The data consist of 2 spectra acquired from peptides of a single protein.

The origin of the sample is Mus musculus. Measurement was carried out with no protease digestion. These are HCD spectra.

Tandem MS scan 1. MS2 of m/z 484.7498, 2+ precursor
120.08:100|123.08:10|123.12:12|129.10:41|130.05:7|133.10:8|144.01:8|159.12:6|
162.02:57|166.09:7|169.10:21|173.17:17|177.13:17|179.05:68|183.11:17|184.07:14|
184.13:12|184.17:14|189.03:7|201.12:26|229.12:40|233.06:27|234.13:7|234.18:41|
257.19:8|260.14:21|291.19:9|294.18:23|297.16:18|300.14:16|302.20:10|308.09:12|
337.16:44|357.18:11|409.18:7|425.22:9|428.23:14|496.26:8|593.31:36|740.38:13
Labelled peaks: y1 +F 166.09, y2 +K 294.18, y3 +M 425.22, y4 +A 496.26, y5 +P 593.31, y5++ 297.16, y6 +F 740.38, b2 +LD 229.12, a2 201.12, internal PAM 300.14, internal PAMK 428.23, imm(F) 120.08
Shortlist:
* LDFPAMKF: 99%

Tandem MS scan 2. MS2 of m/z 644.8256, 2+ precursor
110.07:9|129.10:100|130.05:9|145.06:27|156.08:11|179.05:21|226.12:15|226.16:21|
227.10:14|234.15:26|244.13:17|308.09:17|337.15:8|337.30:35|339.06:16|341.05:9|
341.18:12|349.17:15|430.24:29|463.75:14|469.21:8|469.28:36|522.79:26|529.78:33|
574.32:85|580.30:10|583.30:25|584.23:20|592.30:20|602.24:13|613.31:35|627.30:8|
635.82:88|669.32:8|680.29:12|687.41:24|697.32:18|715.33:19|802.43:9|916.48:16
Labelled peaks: y2 +KS 234.15, y3 +D 349.17, y5 +PK 574.32, y6 +I 687.41, y7 +D 802.43, y8 +N 916.48, y9++ +K 522.79, y10++ +D 580.30, b5 602.24, b6 +I 715.33, b10++ 592.30, b4-H2O 469.21, b5-H2O 584.23, b6-H2O 697.32, b10-H2O++ 583.30, precursor-H2O++ 635.82, internal PK 226.16, internal DK 244.13, internal PKD 341.18, internal PKDK 469.28
Shortlist:
* EDKNDIPKDKS: 99%

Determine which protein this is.
Lactoylglutathione lyase (Glo1, Q9CPU0).

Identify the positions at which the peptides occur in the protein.
LDFPAMKF (61-68), EDKNDIPKDKS (76-86).

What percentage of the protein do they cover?
Sequence coverage is 10% (19 of 184 residues).